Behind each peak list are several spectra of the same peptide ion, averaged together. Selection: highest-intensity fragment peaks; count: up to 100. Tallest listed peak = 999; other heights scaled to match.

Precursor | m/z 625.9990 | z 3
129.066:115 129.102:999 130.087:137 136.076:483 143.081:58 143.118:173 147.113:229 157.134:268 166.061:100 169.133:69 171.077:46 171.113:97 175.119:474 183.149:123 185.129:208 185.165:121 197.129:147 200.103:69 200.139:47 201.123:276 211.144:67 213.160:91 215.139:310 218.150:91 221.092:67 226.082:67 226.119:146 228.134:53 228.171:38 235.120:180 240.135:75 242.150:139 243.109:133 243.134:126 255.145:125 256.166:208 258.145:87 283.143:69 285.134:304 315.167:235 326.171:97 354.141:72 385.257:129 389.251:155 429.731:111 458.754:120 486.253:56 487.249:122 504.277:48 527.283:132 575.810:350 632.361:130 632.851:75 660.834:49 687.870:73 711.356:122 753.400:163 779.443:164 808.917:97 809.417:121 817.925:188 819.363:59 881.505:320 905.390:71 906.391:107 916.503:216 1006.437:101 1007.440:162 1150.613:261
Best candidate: AGLENQLPHHFKDTLR, 0.99
Calculated mass: 1874.9751 Da
Share of listed intensity explained: 27%
Bonds covered: 10 of 15
Residues whose order the peaks leave open: A1-G2, N5-L7, F11-K12, T14-L15
Fragment matches: 175.119 (y_1), 575.810 (y_9^2), 1150.613 (y_9), 916.503 (y_7), 817.925 (y_13^2), 779.443 (y_6), 753.400 (y_12^2), 389.251 (y_3), 242.150 (b_3), 527.283 (y_8^2), 487.249 (y_4-NH3), 809.417 (y_13-NH3^2), 458.754 (y_7^2), 129.066 (b_2), 808.917 (y_13-H2O^2), 687.870 (y_11-NH3^2), 504.277 (y_4)

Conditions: The sample originates from Escherichia coli. Method used for fragmentation: HCD.